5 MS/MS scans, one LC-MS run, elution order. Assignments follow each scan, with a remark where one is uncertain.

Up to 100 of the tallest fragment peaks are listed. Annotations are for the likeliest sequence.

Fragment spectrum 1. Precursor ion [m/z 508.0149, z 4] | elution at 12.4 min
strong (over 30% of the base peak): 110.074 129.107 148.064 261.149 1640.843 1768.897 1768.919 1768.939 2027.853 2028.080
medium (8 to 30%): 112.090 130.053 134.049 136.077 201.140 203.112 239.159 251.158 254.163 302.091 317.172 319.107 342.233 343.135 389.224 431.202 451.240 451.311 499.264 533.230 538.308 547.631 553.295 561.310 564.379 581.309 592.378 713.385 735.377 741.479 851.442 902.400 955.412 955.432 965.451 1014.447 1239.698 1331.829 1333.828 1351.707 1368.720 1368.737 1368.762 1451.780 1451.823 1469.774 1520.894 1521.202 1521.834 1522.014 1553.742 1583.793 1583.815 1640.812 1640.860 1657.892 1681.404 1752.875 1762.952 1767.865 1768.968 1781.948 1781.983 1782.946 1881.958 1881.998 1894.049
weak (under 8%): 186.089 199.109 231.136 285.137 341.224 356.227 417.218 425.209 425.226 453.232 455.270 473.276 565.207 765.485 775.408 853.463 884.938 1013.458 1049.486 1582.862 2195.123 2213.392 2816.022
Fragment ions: 148.064 (y1 +E), 261.149 (y2 +L), 342.233 (b3 +GKR), 592.378 (b5 +LH), 1239.698 (b10), 1368.720 (b11 +E), 1469.774 (b12 +T), 735.377 (b12²⁺), 1583.815 (b13 +N), 1640.843 (b14 +G), 547.631 (b14³⁺), 1768.897 (b15 +Q), 884.938 (b15²⁺), 1881.998 (b16 +L), 130.053 (y1-H2O), 1351.707 (b11-NH3), 1451.780 (b12-H2O), 564.379 (a5), 110.074 (H immonium), 112.090 (R-NH3 immonium)
Candidates, best first:
- GKRLHFSRWAETNGQLE, 0.90
Bonds covered: 9 of 16

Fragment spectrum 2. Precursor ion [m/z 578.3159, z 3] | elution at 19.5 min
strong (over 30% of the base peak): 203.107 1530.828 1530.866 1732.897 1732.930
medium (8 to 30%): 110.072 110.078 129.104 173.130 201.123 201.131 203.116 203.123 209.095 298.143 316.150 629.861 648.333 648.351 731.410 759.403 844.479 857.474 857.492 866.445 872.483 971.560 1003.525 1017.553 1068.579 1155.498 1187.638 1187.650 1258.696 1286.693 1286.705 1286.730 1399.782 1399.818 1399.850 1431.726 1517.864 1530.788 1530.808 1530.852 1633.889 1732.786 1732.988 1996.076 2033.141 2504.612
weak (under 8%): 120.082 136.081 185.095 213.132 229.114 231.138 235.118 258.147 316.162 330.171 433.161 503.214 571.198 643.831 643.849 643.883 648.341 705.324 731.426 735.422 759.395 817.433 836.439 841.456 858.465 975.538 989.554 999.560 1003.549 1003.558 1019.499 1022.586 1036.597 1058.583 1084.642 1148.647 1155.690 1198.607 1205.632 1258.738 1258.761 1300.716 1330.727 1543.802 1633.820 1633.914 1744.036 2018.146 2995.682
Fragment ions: 203.107 (y2 +PS), 1068.579 (y9), 1205.632 (y10 +H), 1633.820 (y14), 817.433 (y14²⁺), 201.123 (b2 +VT), 316.150 (b3 +D), 1286.693 (b11), 643.849 (b11²⁺), 1399.782 (b12 +L), 1530.828 (b13 +M), 185.095 (y2-H2O), 836.439 (y7-NH3), 1187.638 (y10-H2O), 298.143 (b3-H2O), 1019.499 (b9-NH3), 173.130 (a2), 1258.696 (a11), 1732.930 (prec), 330.171 (internal TDL), 110.072 (H immonium)
Candidates, best first:
- VTDLVHNTRIHLMPS, 0.99
Bonds covered: 8 of 14

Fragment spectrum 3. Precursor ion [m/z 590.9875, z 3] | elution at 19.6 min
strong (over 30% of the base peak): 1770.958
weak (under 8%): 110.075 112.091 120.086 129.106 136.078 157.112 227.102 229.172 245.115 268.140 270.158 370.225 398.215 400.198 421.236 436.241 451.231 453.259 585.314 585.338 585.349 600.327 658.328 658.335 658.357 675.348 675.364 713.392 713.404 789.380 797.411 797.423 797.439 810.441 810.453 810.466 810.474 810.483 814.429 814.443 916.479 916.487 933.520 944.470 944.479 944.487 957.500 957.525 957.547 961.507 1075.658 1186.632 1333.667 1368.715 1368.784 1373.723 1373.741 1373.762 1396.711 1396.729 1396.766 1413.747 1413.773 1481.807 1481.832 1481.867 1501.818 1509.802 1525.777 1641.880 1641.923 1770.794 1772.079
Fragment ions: 245.115 (y2 +PE), 585.338 (y5 +ARI), 713.392 (y6 +Q), 810.441 (y7 +P), 957.525 (y8 +F), 1373.741 (y11 +PYR), 1501.818 (y12 +Q), 270.158 (b2 +[+42.0106]-AR), 398.215 (b3 +Q), 658.328 (b5 +PY), 814.429 (b6 +R), 961.507 (b7 +F), 1186.632 (b9 +PQ), 1413.747 (b11 +AR), 227.102 (y2-H2O), 797.411 (b6-NH3), 944.470 (b7-NH3), 1396.729 (b11-NH3), 1509.802 (b12-NH3), 370.225 (a3), 933.520 (a7), 585.314 (prec-NH3³⁺), 1770.958 (prec), 453.259 (internal PQAR), 136.078 (Y immonium)
Candidates, best first:
- [+42.0106]-ARQPYRFPQARIPE, 0.99
Bonds covered: 9 of 13

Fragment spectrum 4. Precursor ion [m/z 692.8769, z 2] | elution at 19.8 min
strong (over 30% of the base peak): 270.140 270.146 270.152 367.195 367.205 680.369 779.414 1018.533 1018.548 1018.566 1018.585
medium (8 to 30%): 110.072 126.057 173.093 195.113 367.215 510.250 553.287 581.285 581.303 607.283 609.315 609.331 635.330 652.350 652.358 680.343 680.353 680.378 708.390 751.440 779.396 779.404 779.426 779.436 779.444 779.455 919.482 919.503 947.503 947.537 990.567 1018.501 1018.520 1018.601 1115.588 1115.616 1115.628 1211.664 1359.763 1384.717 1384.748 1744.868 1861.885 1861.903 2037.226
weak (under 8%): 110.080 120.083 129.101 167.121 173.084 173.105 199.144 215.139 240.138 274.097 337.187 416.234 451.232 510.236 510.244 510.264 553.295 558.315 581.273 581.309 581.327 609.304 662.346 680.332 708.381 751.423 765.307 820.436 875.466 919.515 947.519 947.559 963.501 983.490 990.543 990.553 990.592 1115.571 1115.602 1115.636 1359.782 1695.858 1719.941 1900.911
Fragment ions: 173.093 (y2 +PG), 270.146 (y3 +P), 367.195 (y4 +P), 240.138 (b3 +APA), 581.285 (b6 +GFH), 680.353 (b7 +V), 779.414 (b8 +V), 947.503 (b10 +PA), 1018.548 (b11 +A), 1115.602 (b12 +P), 558.315 (b12²⁺), 662.346 (b7-H2O), 553.287 (a6), 652.358 (a7), 751.423 (a8), 919.515 (a10), 990.553 (a11), 1384.748 (prec), 337.187 (internal PAAP), 510.250 (internal PAGFH), 609.315 (internal PAGFHV), 110.072 (H immonium), 120.083 (F immonium)
Candidates, best first:
- APAGFHVVPAAPPPG, 0.95
Bonds covered: 8 of 14

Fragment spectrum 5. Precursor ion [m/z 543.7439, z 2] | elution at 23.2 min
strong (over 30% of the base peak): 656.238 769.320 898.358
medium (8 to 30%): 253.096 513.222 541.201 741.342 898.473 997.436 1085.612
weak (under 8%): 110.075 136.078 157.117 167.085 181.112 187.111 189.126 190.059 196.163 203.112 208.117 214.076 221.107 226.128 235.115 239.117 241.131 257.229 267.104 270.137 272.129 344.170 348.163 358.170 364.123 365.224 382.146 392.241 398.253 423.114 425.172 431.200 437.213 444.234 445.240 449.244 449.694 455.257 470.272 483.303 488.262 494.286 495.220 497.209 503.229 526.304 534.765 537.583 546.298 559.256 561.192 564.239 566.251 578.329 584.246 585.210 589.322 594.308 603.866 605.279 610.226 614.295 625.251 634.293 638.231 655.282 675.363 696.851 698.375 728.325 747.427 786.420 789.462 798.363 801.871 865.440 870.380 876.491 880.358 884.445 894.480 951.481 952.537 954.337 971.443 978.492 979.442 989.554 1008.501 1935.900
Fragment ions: no ion series assigned
Candidates, best first: unassigned

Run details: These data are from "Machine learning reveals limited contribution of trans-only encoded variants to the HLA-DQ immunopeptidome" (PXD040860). Sample origin: Homo sapiens. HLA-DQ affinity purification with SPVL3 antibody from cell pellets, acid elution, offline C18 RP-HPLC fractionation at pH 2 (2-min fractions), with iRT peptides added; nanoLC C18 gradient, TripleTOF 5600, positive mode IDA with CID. Conditions of this sample: run type: fraction series; strain: IHW09100; material: HLA-homozygous B lymphoblastoid cells; medium: RPMI with 15% fetal bovine serum and sodium pyruvate; extract: HLA-DQ-bound peptides (SPVL3 antibody affinity eluate); fraction: RP-HPLC fraction 20. No digest: the peptides were measured without adding a protease. Recorded on TripleTOF 5600.